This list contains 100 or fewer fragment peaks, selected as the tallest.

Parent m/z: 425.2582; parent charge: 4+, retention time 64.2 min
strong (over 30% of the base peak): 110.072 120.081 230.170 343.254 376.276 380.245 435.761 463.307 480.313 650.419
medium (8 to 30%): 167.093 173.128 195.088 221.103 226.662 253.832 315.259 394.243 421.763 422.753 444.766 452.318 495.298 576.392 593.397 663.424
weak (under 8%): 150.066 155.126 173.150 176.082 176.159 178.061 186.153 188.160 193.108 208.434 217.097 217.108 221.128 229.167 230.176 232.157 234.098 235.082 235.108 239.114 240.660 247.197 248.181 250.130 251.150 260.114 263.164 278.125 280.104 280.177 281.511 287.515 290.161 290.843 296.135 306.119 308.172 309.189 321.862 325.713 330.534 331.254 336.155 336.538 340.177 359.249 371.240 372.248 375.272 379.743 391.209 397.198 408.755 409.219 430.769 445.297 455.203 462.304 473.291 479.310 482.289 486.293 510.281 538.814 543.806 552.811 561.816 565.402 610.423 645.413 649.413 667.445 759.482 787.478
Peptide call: (tmt)-LHLGHTFSLSK(tmt) - near certain
Mods: a TMT 6/10/11-plex tag on the N-terminus and a TMT 6/10/11-plex tag on K11
Molecular formula: C73[13C]8H130N18[15N]2O19
Precursor error: +0.4 ppm
Cleavages seen: 10 of 10
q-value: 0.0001
Measured neutral mass: 1697.004 Da
Assigned peaks: 463.307 = y2, 110.072 = imm H, 120.081 = imm F, 480.313 = b2, 650.419 = b4, 376.276 = y1, 230.170 = whole tag, 435.761 = b6-H2O(2+), 343.254 = b1, 593.397 = b3, 167.093 = int GH-CO, 394.243 = b5(2+), 315.259 = a1, 452.318 = a2, 195.088 = int GH, 576.392 = y3, 444.766 = b6(2+), 663.424 = y4, 221.103 = int HT-H2O, 565.402 = a3, 278.125 = int GHT-H2O, 240.660 = b2(2+), 239.114 = int HT, 552.811 = b8-H2O(2+), 325.713 = b4(2+), 462.304 = b2-H2O, 263.164 = b5(3+), 308.172 = int HLG, 296.135 = int GHT, 787.478 = b5, 445.297 = y2-H2O, 759.482 = a5, 235.108 = int FS, 645.413 = y4-H2O, 561.816 = b8(2+), 232.157 = y2(2+), 251.150 = int HL, 336.155 = int TFS, 217.097 = int FS-H2O, 409.219 = int LGHT, 359.249 = y1-NH3

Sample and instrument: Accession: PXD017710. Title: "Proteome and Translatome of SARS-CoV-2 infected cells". Taxon: Homo sapiens. Experimental condition: run type: fraction series; material: cells; fraction: 8. Protease: trypsin. The peptide ions were fragmented by HCD; the mass spectrometer was Q Exactive HF.